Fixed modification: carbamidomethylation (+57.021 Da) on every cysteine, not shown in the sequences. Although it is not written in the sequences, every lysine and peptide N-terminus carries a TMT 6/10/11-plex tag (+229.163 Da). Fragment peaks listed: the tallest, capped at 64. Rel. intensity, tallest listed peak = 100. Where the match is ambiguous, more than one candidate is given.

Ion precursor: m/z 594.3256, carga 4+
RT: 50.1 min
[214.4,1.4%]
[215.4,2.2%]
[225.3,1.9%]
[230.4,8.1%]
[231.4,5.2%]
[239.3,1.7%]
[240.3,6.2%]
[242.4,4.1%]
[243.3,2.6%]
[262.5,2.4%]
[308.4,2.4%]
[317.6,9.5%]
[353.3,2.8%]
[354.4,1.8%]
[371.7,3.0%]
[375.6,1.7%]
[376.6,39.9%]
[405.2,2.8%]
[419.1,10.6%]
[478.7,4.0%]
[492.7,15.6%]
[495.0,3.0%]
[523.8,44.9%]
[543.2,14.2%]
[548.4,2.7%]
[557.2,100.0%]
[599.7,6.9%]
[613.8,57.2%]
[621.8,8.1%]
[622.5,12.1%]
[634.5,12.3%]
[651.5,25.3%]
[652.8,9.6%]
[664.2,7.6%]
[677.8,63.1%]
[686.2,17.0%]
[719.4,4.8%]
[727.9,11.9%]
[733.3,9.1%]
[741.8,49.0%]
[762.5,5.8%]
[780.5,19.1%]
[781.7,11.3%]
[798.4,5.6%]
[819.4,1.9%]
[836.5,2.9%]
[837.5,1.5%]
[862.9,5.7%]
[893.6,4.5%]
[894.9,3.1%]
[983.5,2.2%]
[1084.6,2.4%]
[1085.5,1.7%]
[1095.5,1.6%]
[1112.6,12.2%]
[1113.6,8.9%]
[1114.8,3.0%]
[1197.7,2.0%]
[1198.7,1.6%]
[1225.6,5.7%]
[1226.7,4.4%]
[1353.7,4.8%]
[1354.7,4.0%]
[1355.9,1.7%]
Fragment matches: 262.5 (y2(2+)), 376.6 (y1), 419.1 (b5(2+)), 492.7 (b6(2+)), 523.8 (y2), 557.2 (b7(2+)), 613.8 (b8(2+)), 634.5 (y3-NH3), 651.5 (y3), 677.8 (b9(2+)), 733.3 (b10-NH3(2+)), 741.8 (b10(2+)), 762.5 (y4-H2O), 780.5 (y4), 781.7 (y4+i), 836.5 (b5), 837.5 (b5+i), 893.6 (y5), 983.5 (b6), 1112.6 (b7), 1113.6 (b7+i), 1225.6 (b8), 1226.7 (b8+i), 1353.7 (b9), 1354.7 (b9+i)
Best match: RFSSEFELQQLEQFK - almost certain, 99%
PTMs: only the fixed ones | Elemental formula: C103[13C]8H170N24[15N]2O31 | Theoretical neutral mass: 2373.2734 Da | Mass error: -0.1 ppm | Matched intensity: 73% | Cleavages seen: 10 of 14 | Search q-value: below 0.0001 | Species: Mus musculus | Precursor neutral mass: 2373.273 Da | Order not fixed by the main ion series: R1-E5

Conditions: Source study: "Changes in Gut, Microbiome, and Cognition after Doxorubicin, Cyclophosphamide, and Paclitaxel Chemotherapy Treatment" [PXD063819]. Organism: Mus musculus. Digestion of the proteins employed trypsin. The peptides were measured on Orbitrap Eclipse. Low-resolution MS/MS; allow 0.5 m/z on fragment masses.